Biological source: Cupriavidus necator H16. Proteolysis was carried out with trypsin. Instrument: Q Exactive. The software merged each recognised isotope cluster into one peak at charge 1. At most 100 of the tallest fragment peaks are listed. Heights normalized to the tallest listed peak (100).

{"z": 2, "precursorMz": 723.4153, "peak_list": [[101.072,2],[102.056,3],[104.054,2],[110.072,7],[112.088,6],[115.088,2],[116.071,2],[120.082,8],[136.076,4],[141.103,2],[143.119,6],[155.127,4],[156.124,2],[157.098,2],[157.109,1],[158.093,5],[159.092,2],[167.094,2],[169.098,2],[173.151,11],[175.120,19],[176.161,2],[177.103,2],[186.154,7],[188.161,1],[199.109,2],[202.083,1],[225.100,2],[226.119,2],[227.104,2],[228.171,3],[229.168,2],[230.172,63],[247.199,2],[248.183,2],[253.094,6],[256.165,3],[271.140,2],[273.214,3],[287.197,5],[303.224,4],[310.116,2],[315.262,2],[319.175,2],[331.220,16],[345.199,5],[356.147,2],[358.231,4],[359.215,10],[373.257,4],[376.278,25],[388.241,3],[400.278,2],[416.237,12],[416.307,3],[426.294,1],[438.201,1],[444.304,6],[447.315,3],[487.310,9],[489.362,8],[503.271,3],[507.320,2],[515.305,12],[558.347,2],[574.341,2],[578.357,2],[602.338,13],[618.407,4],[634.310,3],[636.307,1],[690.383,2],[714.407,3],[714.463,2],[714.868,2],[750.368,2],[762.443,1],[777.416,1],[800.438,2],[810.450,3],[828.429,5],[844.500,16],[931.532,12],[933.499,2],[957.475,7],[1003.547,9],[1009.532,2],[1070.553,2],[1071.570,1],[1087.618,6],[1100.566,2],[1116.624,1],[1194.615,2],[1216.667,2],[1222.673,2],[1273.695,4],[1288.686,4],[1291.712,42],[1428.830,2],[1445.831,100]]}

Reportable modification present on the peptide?
Yep: a TMT 6/10/11-plex tag on the N-terminus and a TMT 6/10/11-plex tag on K9.

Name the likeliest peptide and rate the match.
[TMT6plex]-EGVSPEELK[TMT6plex]
ID confidence: confident
Other contenders: none close

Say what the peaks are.
376.278: y1 | 489.362: y2 | 618.407: y3 | 844.500: y5 | 931.532: y6 | 1087.618: y8 | 359.215: b1 | 416.237: b2 | 515.305: b3 | 602.338: b4 | 828.429: b6 | 957.475: b7 | 1070.553: b8 | 331.220: a1 | 388.241: a2 | 487.310: a3 | 574.341: a4 | 800.438: a6 | 714.407: parent-H2O++ | 1445.831: parent | 356.147: internal-PEE | 102.056: imm(E) | 230.172: cleaved tag

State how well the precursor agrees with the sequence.
The error is -1.3 ppm, given a calculated m/z of 723.4162.

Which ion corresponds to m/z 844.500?
m/z 844.500, ion y5, the last 5 residues (PEELK), charge 1+.

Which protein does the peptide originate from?
Insulinase family protein (H16_A0364, Q0KEQ6), residues 417 to 425.

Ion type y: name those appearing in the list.
y1, y2, y3, y5, y6 and y8.